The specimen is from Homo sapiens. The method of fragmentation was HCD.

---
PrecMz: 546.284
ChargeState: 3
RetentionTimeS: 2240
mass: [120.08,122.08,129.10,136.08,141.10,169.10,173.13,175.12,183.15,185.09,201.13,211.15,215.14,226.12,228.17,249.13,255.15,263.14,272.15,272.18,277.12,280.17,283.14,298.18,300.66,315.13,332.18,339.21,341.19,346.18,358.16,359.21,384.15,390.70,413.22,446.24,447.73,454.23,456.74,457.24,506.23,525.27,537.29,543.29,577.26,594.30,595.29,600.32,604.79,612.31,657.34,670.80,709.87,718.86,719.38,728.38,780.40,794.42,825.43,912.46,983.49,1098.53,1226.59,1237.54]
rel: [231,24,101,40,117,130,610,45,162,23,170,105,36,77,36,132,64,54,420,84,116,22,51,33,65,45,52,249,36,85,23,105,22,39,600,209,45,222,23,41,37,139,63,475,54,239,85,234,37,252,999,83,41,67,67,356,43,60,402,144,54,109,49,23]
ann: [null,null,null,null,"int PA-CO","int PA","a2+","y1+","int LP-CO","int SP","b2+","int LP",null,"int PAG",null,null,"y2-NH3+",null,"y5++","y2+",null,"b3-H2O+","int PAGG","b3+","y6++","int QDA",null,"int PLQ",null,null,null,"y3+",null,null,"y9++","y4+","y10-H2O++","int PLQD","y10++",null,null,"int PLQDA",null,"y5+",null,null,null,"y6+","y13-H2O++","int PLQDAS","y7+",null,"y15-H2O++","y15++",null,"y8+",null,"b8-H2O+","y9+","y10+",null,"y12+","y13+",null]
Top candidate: SLPLQDASPAGGPSSPR - firm, 99%
PTMs: none
Chemical formula: C69H113N21O25
Explained intensity: 80%
Bond coverage: 14 of 16
Precursor neutral mass: 1635.830 Da
Residues the ladder does not order: S1-L2, D6-A7